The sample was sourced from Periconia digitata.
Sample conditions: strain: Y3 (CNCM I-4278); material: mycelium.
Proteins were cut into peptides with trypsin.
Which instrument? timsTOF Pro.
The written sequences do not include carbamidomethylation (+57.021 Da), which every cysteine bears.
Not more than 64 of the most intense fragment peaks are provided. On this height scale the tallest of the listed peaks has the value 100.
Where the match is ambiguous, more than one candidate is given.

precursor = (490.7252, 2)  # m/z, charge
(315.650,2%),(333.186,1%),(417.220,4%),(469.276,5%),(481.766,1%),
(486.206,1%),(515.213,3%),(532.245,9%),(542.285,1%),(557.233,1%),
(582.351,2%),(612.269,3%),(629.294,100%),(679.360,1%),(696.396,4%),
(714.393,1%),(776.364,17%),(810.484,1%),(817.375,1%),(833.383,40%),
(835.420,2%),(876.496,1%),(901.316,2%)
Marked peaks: {"417.220": "y3+", "532.245": "y4+", "629.294": "y5+", "776.364": "y6+", "833.383": "y7+", "515.213": "y4-NH3+", "612.269": "y5-NH3+"}
Best match: FGFPDNQR
Posterior probability: 0.99
Error: -15.6 ppm | Bonds covered: 5 of 7 | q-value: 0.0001 | Measured neutral mass: 979.436 Da